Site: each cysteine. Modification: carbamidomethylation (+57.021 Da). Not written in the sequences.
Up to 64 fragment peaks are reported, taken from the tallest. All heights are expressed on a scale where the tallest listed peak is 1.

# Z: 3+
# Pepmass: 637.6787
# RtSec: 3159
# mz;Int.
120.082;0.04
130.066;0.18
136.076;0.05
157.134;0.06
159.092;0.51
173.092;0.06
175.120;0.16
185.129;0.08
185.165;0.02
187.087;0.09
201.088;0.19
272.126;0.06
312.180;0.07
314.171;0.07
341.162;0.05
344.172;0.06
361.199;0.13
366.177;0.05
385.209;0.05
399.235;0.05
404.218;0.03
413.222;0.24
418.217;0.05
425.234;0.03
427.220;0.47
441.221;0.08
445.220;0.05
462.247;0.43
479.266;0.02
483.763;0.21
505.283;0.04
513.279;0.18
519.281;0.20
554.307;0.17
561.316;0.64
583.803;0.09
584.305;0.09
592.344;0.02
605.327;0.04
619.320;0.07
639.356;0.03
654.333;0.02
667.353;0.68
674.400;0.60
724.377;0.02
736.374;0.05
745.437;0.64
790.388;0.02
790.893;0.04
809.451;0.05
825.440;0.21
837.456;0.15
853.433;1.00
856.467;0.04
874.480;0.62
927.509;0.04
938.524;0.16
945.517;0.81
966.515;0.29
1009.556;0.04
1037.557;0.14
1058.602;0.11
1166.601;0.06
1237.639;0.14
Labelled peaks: 853.433 b_8 | 945.517 y_8 | 667.353 b_7 | 745.437 y_6 | 561.316 y_4 | 874.480 y_7 | 674.400 y_5 | 159.092 immonium W | 427.220 b_8++ | 462.247 y_3 | 966.515 b_9 | 483.763 b_9++ | 825.440 a_8 | 519.281 b_10++ | 201.088 internal AE | 513.279 b_5 | 175.120 y_1 | 938.524 a_9 | 1237.639 b_12 | 1037.557 b_10 | 361.199 y_2 | 1058.602 y_9 | 584.305 b_11++ isotope | 583.803 b_11++ | 185.129 internal LA | 619.320 b_12++ | 314.171 internal LAE | 272.126 internal AEA | 173.092 internal AE-CO | 1166.601 b_11 | 344.172 y_2-NH3 | 157.134 internal LA-CO | 418.217 b_8-H2O++ | 341.162 internal PGW | 385.209 internal LAEA | 399.235 b_3 | 445.220 y_3-NH3 | 1009.556 a_10 | 856.467 y_7-H2O | 927.509 y_8-H2O | 639.356 a_7
Match: RLEGGPGWLAEAIVTWR
Certainty: confident
PTMs: none | Formula: C88H135N25O23 | Theoretical neutral mass: 1910.0163 Da | Mass error: -1.0 ppm | Share of listed intensity explained: 87% | Bond coverage: 12 of 16 | Protein's organism: Homo sapiens | Neutral mass: 1910.014 Da

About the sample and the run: Organism(s): Homo sapiens. Dissociation method: HCD.